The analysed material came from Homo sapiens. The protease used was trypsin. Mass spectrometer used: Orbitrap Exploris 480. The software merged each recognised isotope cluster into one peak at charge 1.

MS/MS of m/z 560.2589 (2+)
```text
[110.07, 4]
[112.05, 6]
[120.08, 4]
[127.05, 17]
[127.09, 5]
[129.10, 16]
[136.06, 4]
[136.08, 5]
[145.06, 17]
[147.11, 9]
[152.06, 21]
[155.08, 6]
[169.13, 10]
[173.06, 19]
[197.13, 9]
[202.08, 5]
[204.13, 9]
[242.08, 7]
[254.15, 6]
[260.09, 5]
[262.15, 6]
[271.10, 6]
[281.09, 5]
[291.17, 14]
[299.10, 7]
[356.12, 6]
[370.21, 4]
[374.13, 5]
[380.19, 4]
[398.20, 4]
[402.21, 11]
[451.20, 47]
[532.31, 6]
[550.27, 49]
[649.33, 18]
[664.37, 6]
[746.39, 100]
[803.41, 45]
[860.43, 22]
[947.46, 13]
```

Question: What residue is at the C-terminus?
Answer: Lysine (K)

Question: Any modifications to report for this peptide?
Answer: Yes, as follows: carbamidomethylation on C9.

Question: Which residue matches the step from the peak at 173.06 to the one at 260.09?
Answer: gap=87.03; residue=serine (S); residue mass=87.03

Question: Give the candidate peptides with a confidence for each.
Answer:
* GDSGGPVVC[+57.0215]SGK - high

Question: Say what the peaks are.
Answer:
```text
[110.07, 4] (unassigned)
[112.05, 6] (unassigned)
[120.08, 4] (unassigned)
[127.05, 17] (unassigned)
[127.09, 5] (int. GP-CO)
[129.10, 16] (y1-H2O)
[136.06, 4] (unassigned)
[136.08, 5] (unassigned)
[145.06, 17] (a2)
[147.11, 9] (y1)
[152.06, 21] (unassigned)
[155.08, 6] (int. GP)
[169.13, 10] (int. PV-CO)
[173.06, 19] (b2)
[197.13, 9] (int. PV)
[202.08, 5] (int. SGG)
[204.13, 9] (y2)
[242.08, 7] (b3-H2O)
[254.15, 6] (int. GPV)
[260.09, 5] (b3)
[262.15, 6] (unassigned)
[271.10, 6] (unassigned)
[281.09, 5] (unassigned)
[291.17, 14] (y3)
[299.10, 7] (b4-H2O)
[356.12, 6] (b5-H2O)
[370.21, 4] (unassigned)
[374.13, 5] (b5)
[380.19, 4] (unassigned)
[398.20, 4] (unassigned)
[402.21, 11] (y8++)
[451.20, 47] (y4)
[532.31, 6] (unassigned)
[550.27, 49] (y5)
[649.33, 18] (y6)
[664.37, 6] (unassigned)
[746.39, 100] (y7)
[803.41, 45] (y8)
[860.43, 22] (y9)
[947.46, 13] (y10)
```